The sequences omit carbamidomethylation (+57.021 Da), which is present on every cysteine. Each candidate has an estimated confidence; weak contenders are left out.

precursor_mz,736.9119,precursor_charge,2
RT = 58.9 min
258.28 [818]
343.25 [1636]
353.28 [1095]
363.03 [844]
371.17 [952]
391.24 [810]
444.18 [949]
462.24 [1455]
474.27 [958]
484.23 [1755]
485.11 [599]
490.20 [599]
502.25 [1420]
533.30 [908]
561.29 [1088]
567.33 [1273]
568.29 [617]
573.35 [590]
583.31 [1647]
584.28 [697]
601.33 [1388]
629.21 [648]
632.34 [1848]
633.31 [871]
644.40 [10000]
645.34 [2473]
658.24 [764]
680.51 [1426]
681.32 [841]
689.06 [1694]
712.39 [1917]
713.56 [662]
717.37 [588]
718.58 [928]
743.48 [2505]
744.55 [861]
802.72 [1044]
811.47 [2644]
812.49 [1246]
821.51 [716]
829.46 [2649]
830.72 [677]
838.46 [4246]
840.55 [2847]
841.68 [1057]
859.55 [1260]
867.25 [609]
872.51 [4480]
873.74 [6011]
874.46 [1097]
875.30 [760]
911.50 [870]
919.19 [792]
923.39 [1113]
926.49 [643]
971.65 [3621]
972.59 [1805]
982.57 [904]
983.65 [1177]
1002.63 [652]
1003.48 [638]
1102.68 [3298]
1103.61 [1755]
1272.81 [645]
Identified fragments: 258.28 -> b(3), 343.25 -> a(4), 353.28 -> b(4)-H2O, 371.17 -> b(4), 474.27 -> a(5), 484.23 -> b(5)-H2O, 485.11 -> b(5)-H2O 13C, 502.25 -> b(5), 573.35 -> a(6), 583.31 -> b(6)-H2O, 584.28 -> b(6)-H2O 13C, 601.33 -> b(6), 644.40 -> y(6), 645.34 -> y(6) 13C, 712.39 -> b(7)-H2O, 713.56 -> b(7)-H2O 13C, 743.48 -> y(7), 744.55 -> y(7) 13C, 811.47 -> b(8)-H2O, 812.49 -> b(8)-H2O 13C, 829.46 -> b(8), 872.51 -> y(8), 926.49 -> b(9), 971.65 -> y(9), 972.59 -> y(9) 13C, 1102.68 -> y(10), 1103.61 -> y(10) 13C, 1272.81 -> y(12)
Candidate peptides:
1. TVGIMVEVPSTALR 99%
Calculated monoisotopic mass: 1471.8069 Da
Mass error: +1.6 ppm
Backbone bonds with an ion: 8 of 13
Organism: Cutibacterium granulosum

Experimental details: In terms of species, the sample is from Cutibacterium granulosum DSM 20700. Peptides were generated by digestion with trypsin. MS instrument: Orbitrap Fusion Lumos | fragmentation: CID. Fragment m/z values are accurate only to about 0.5.